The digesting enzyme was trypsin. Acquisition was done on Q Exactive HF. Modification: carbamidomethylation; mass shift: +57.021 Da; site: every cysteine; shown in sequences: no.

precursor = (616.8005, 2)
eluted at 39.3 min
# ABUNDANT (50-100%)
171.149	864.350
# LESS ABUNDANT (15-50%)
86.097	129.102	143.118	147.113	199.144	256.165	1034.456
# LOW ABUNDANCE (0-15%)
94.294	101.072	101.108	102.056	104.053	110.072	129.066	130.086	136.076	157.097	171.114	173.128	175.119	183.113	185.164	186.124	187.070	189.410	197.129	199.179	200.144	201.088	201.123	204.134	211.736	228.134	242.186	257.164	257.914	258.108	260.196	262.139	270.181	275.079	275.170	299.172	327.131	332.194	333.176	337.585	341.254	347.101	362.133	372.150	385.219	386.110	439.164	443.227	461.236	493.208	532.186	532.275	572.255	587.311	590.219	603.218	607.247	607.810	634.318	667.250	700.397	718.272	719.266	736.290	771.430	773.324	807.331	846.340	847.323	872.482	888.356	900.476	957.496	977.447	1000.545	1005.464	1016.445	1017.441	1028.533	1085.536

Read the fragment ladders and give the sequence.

The precursor m/z of 616.8005 at charge 2+ translates to a neutral mass of 1231.586 Da.

y ions, from the C-terminus, starting at water plus a proton (19.018):
y1 147.113: +128.095 = K
y2 262.139: +115.026 = D
y3 333.176: +71.037 = A
y4 493.208: +160.032 = C(+57.02)
y5 607.247: +114.039 = N
y6 736.290: +129.043 = E
y7 807.331: +71.041 = A
y8 864.350: +57.019 = G
y9 977.447: +113.097 = L/I
y10 1034.456: +57.009 = G
Last y -> MH+ (whole peptide): 198.14 = a gap consistent with V + V

Take a proton (1.007) as the start and read the b series from the N-terminus:
b2 199.144: +198.137 = a gap consistent with V + V
b3 256.165: +57.021 = G

Partial sequence: (198.137 Da)GLGAENCADK. Read L as L or I.

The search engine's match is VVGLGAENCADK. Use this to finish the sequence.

VV accounts for the 198.137 gap (calc. 198.137).
Calculated mass 1231.587 Da; observed 1231.586 Da.

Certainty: 99%
Ion assignments:
y1 +K: 147.113
y2 +D: 262.139
y3 +A: 333.176
y4 +C: 493.208
y5 +N: 607.247
y6 +E: 736.290
y7 +A: 807.331
y8 +G: 864.350
y9 +L: 977.447
y10 +G: 1034.456
b2 +VV: 199.144
b3 +G: 256.165
y1-H2O: 129.102
y1-NH3: 130.086
y5-NH3: 590.219
y6-H2O: 718.272
y6-NH3: 719.266
y8-H2O: 846.340
y8-NH3: 847.323
y10-H2O: 1016.445
y10-NH3: 1017.441
a2: 171.149
internal-GA-CO: 101.072
internal-GA: 129.066
internal-GL-CO: 143.118
internal-VG: 157.097
internal-GL: 171.114
internal-AD: 187.070
internal-AE: 201.088
internal-GLG: 228.134
internal-GAE: 258.108
internal-VGL: 270.181
internal-NC: 275.079
internal-GLGA: 299.172
internal-CAD: 347.101
internal-GAEN: 372.150
immonium L/I: 86.097
immonium K: 101.108
immonium E: 102.056
b2+i: 200.144
b3+i: 257.164